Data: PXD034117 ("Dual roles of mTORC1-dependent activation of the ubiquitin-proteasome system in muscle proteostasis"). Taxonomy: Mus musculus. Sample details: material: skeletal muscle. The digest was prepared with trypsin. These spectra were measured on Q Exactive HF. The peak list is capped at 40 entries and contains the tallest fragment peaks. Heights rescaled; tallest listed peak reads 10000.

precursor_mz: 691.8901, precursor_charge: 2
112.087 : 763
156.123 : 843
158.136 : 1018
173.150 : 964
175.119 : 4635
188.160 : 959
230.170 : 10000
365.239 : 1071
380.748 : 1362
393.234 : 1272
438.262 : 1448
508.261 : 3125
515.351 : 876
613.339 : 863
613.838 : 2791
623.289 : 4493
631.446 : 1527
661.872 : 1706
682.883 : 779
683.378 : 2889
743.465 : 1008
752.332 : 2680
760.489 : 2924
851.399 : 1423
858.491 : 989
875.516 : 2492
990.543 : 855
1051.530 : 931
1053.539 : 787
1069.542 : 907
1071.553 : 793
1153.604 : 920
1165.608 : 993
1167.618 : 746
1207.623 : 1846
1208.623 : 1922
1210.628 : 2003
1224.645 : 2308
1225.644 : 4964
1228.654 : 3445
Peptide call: (+229.16)-YDDEVK(+229.16)R
Confidence: 0.99
Formula: C55[13C]8H101N13[15N]2O19 | Intensity explained: 60% | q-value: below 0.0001 | Source protein: NADH dehydrogenase [ubiquinone] iron-sulfur protein 3, mitochondrial (Ndufs3, Q9DCT2) | Residues: 211-217 | Taxon: Mus musculus | Neutral mass: 1381.766 Da
Explained peaks:
mz,ion
230.17,cleaved tag
175.12,y1
623.29,b3
508.26,b2
760.49,y4
683.38,precursor-17^2
752.33,b4
875.52,y5
631.45,y3
438.26,y5^2
851.40,b5
380.75,y4^2
393.23,b1
365.24,a1
743.47,y4-17
858.49,y5-17
515.35,y2-17
990.54,y6
682.88,precursor-18^2
112.09,Imm-R-17